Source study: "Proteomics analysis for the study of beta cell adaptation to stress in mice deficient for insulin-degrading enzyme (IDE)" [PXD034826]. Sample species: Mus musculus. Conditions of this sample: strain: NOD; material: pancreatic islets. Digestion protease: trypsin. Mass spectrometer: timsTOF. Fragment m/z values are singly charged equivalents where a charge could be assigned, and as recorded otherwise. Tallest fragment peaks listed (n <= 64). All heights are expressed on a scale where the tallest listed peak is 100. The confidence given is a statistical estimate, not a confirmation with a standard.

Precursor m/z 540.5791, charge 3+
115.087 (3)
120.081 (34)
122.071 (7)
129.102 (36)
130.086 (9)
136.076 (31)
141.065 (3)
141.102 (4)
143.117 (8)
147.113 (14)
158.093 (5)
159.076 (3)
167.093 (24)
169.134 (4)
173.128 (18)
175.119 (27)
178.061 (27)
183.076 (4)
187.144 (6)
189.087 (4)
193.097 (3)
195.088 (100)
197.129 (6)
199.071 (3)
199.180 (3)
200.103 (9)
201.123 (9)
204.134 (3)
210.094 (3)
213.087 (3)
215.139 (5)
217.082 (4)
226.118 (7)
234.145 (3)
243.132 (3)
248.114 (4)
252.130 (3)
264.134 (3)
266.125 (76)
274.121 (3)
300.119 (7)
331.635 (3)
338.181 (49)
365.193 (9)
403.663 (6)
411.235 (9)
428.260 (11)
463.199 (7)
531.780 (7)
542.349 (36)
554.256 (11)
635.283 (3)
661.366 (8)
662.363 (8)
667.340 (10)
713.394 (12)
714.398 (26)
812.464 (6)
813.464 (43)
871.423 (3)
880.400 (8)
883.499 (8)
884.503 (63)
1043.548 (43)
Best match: (cam)-HSHQDSGFITDYR
Confidence in the match: 0.45
Also possible: H(cam)SHQDSGFITDYR (0.35); HSH(cam)QDSGFITDYR (0.05)
The doubt is over which residue is modified.
Source protein: Aromatic-L-amino-acid decarboxylase (Ddc, O88533)
Location: 335-347
Organism: Mus musculus
Interpreted peaks (best match):
  175.119 y1
  338.181 y2
  554.256 y4
  667.340 y5
  871.423 y7
  195.088 b1
  210.094 b3++
  274.121 b4++
  331.635 b5++
  403.663 b7++
  158.093 y1-NH3
  167.093 a1
  120.081 F immonium
  136.076 Y immonium